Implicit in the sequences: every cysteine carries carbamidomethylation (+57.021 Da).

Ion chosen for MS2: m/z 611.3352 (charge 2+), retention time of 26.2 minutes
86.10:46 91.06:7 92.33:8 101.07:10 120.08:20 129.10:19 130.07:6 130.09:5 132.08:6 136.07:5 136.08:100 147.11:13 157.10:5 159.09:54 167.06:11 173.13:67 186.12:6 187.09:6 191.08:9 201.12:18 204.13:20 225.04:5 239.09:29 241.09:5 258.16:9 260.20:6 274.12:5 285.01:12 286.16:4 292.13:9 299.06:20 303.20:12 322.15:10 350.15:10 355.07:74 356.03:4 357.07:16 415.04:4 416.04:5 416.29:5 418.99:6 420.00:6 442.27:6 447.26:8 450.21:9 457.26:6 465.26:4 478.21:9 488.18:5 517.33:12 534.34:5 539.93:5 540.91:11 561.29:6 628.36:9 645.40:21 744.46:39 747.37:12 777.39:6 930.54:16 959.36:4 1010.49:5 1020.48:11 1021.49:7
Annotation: immonium L/I at 86.10; a2+ at 101.07; y1-H2O+ at 129.10; y1-NH3+ at 130.09; immonium Y at 136.08; y1+ at 147.11; internal-VG at 157.10; immonium W at 159.09; y2-H2O+ at 186.12; y2+ at 204.13; internal-WV-CO at 258.16; b3-H2O+ at 274.12; internal-WV at 286.16; b3+ at 292.13; y3+ at 303.20; internal-YW-CO at 322.15; internal-YW at 350.15; y4+ at 416.29; internal-VQTL at 442.27; a4+ at 450.21; y8-NH3++ at 457.26; b4+ at 478.21; y5+ at 517.33; y6-NH3+ at 628.36; y6+ at 645.40; y7+ at 744.46; y8+ at 930.54
First choice: AGYWVQTLVGK
Match confidence: very high
Other candidates: -
Mods: none; Monoisotopic mass: 1220.6554 Da; Precursor mass error: +0.4 ppm; Intensity explained: 51%; Bond coverage: 8 of 10; Measured neutral mass: 1220.656 Da

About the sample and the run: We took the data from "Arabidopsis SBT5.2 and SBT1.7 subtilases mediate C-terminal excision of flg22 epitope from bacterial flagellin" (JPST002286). Conditions of this sample: organism: Arabidopsis thaliana; strain: Columbia; material: native 2D gel piece of submerged culture medium; genotype: wild type; medium: B5 liquid medium with 1% sucrose; extract: in-gel Lys-C/trypsin digest. The digestion used trypsin. The instrument was Q Exactive, and the fragmentation method was HCD.